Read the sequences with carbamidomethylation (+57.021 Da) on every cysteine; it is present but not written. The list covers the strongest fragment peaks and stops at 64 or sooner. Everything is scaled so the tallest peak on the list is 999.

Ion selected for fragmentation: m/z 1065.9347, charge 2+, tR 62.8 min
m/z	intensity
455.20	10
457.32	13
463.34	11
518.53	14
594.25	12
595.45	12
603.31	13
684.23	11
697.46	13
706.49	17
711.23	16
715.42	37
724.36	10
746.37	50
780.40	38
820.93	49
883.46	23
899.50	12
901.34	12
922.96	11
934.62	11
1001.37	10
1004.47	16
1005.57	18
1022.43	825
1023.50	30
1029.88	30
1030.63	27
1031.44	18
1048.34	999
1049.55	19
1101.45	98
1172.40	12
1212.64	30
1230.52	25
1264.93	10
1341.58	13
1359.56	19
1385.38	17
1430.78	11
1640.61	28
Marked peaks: 746.37 (y6) | 1101.45 (y9) | 1230.52 (y10) | 1640.61 (y14) | 820.93 (y14 2+) | 1212.64 (y10-H2O) | 883.46 (b8-H2O)
Putative peptide: METEPLAEEPEEPEDDDR
Estimated confidence: high
Competing matches: none close
Modifications: none | Monoisotopic mass: 2129.8583 Da | Precursor mass error: -1.6 ppm | Explained intensity: 11% | Backbone bonds with an ion: 4 of 17 | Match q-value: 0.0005 | From protein: Pre-tRNA-processing protein PTA1 (PTA1, Q01329) | Position in protein: 526-543 | Residues the ladder does not order: M1-E4, P5-E8, P10-E12, P13-R18

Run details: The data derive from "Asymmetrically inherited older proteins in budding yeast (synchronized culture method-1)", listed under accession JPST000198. Species: Saccharomyces cerevisiae. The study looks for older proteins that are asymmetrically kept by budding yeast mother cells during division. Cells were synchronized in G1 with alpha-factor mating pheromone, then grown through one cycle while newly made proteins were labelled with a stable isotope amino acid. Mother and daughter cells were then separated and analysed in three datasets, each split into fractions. Sample details: material: daughter cells; treatment: alpha-factor synchronization; time: one cell cycle after G1 release; fraction: fraction 1. The proteins were cleaved with trypsin. The instrument was LTQ Orbitrap. Fragment tolerance: 0.5 m/z.